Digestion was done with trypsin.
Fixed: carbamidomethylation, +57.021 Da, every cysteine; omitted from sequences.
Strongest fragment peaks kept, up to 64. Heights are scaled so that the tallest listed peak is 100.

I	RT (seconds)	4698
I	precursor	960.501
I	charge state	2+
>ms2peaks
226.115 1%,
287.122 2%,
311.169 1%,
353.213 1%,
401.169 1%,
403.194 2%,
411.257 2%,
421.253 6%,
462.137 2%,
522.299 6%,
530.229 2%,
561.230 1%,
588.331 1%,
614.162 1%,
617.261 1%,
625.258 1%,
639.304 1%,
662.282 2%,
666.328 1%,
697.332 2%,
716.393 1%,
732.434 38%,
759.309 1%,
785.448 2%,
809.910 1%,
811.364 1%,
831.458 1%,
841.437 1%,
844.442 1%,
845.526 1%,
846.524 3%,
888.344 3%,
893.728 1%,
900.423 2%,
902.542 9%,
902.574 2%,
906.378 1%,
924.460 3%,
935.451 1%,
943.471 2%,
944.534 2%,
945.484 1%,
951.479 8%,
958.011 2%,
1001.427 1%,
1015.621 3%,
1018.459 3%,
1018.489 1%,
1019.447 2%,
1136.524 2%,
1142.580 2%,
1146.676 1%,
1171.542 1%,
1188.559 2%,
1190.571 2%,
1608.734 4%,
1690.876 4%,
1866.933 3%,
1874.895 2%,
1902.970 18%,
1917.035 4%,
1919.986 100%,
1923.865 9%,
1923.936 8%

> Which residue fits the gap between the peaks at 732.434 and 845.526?
A gap of 113.092 fits leucine or isoleucine (L/I), residue mass 113.084.

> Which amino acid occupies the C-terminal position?
R, that is, arginine.

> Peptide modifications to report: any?
No modifications to list.

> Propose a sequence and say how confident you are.
TQGNFNNELGLPLTVFR (very high)

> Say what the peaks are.
mz,ion
421.253,y3
522.299,y4
732.434,y6
845.526,y7
902.542,y8
1015.621,y9
1690.876,y15
401.169,b4
662.282,b6
1018.459,b9
1188.559,b11
530.229,b5-H2O
759.309,b7-NH3
888.344,b8-NH3
1001.427,b9-NH3
1171.542,b11-NH3
951.479,precursor-H2O(2+)
1919.986,precursor
411.257,int PLTV

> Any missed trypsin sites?
Missed sites: 0.

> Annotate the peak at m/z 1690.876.
m/z 1690.876, ion y15, the last 15 residues (GNFNNELGLPLTVFR), charge 1+.

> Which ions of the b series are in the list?
b4, b6, b9 and b11.